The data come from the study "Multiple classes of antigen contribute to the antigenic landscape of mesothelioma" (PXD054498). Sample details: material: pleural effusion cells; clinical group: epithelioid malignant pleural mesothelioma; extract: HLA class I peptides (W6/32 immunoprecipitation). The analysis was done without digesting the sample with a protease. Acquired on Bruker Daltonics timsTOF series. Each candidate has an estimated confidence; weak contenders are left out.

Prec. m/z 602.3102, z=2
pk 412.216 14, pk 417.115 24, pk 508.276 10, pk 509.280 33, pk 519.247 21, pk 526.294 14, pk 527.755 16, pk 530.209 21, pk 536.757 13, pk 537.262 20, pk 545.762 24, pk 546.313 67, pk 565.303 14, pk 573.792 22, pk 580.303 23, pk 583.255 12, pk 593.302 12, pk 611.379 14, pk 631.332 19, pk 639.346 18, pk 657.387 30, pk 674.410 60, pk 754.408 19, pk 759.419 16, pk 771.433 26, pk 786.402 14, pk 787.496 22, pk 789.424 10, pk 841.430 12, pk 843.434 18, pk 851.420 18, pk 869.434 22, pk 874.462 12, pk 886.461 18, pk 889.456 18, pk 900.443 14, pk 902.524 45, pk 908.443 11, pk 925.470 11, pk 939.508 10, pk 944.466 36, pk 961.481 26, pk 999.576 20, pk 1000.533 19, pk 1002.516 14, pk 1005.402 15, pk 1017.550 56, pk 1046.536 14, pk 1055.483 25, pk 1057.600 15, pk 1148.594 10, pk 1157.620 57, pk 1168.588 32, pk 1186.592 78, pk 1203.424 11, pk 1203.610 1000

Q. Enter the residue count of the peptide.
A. It has 11 residues.

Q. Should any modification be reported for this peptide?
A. No, nothing to report.

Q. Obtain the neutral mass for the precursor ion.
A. 1202.606 Da, obtained as 2 × (m/z − 1.00728).

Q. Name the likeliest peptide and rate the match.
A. {"GEDDLKKGTQL": "99%"}

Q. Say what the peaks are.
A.
417.115  b4
509.280  y9^2+
527.755  b10-H2O^2+
530.209  b5
536.757  b10^2+
546.313  y5
565.303  y10-NH3^2+
573.792  y10^2+
593.302  p-H2O^2+
657.387  y6-NH3
674.410  y6
786.402  b7
787.496  y7
843.434  b8
902.524  y8
944.466  b9
999.576  y9-H2O
1000.533  y9-NH3
1017.550  y9
1055.483  b10-NH3
1203.610  p

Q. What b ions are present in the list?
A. b4, b5, b7, b8, b9 and b10.

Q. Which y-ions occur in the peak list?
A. y5, y6, y7, y8, y9 and y10.